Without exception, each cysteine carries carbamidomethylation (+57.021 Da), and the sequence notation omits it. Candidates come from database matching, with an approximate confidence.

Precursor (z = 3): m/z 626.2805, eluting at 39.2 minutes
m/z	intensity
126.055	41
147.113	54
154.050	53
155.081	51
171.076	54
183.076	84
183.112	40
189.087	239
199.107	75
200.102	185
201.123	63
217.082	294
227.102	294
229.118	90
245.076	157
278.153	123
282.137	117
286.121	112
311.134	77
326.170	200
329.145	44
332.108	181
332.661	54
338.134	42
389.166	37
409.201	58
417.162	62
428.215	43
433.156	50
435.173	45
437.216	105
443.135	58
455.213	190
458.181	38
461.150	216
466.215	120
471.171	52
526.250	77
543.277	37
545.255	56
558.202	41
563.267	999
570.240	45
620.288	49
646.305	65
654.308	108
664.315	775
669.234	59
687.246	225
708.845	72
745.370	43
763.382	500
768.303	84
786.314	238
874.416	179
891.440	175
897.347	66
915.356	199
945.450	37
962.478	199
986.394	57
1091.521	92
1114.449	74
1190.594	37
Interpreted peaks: 147.113 [y1] | 278.153 [y2] | 466.215 [y4] | 563.267 [y5] | 282.137 [y5^2] | 664.315 [y6] | 332.661 [y6^2] | 763.382 [y7] | 891.440 [y8] | 962.478 [y9] | 1091.521 [y10] | 1190.594 [y11] | 708.845 [y13^2] | 217.082 [b2] | 332.108 [b3] | 461.150 [b4] | 558.202 [b5] | 687.246 [b6] | 786.314 [b7] | 915.356 [b8] | 986.394 [b9] | 1114.449 [b10] | 646.305 [y6-18] | 745.370 [y7-18] | 874.416 [y8-17] | 437.216 [y8-18^2] | 945.450 [y9-17] | 669.234 [b6-18] | 768.303 [b7-18] | 897.347 [b8-18] | 189.087 [a2] | 433.156 [a4] | 155.081 [int. PG] | 183.112 [int. VT-18] | 199.107 [int. TP] | 200.102 [int. AQ] | 201.123 [int. VT] | 227.102 [int. Q[Deamidated]P] | 229.118 [int. EV] | 245.076 [int. ED] | 286.121 [int. PGM] | 311.134 [int. EAQ-18] | 326.170 [int. PEV] | 329.145 [int. EAQ] | 417.162 [int. PGMM] | 428.215 [int. VEAQ] | 455.213 [int. Q[Deamidated]PEV] | 471.171 [int. EDQ[Deamidated]P] | 526.250 [int. PEVEA] | 654.308 [int. PEVEAQ]
Suggested sequence: SEDQ[Deamidated]PEVEAQVTPGMMK
Confidence: almost certain
Modifications: deamidation on Q4
Elemental formula: C77H125N19O31S2
Intensity explained: 92%
Cleavages seen: 14 of 16
Protein: Thioredoxin domain-containing protein 3 (NME8, Q8N427)
Position in protein: 252-268
Protein's organism: Homo sapiens

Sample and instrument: Organism(s): Homo sapiens. The protease used was trypsin. Fragmentation | HCD.